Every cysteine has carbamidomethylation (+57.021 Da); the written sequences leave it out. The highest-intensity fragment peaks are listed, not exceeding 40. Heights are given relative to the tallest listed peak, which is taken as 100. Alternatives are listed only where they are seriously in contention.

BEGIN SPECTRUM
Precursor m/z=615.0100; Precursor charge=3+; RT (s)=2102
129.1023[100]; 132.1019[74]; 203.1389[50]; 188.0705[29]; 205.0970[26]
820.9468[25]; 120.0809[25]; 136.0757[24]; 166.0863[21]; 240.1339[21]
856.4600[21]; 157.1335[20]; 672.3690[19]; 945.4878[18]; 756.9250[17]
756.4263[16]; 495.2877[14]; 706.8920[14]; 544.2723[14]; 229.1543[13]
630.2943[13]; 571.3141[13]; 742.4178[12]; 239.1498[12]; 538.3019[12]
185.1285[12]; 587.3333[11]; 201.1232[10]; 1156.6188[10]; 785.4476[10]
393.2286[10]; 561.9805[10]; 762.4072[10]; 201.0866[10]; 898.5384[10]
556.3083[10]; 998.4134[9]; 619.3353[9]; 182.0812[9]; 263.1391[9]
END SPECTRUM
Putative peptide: KQSAEKLIEEKGAVEAL (99%)
Precursor error: -0.9 ppm
Matched intensity: 50%
Cleavages seen: 9 of 16
Protein's organism: Homo sapiens
Precursor neutral mass: 1842.008 Da
Ion assignments: 132.1019 [y1], 203.1389 [y2], 945.4878 [y9], 544.2723 [b5], 672.3690 [b6], 785.4476 [b7], 393.2286 [b7++], 898.5384 [b8], 1156.6188 [b10], 706.8920 [b13++], 756.4263 [b14++], 820.9468 [b15++], 856.4600 [b16++], 185.1285 [y2-H2O], 239.1498 [b2-H2O], 240.1339 [b2-NH3], 120.0809 [b2-H2O++], 201.0866 [AE internal], 756.9250 [b14++ 13C]

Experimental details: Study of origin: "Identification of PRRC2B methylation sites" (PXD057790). Sample species: Homo sapiens. Recorded for this sample: strain: HEK 293T; extract: chymotrypsin digest. Digestion enzyme: chymotrypsin. How were the spectra acquired? On Q Exactive, using HCD.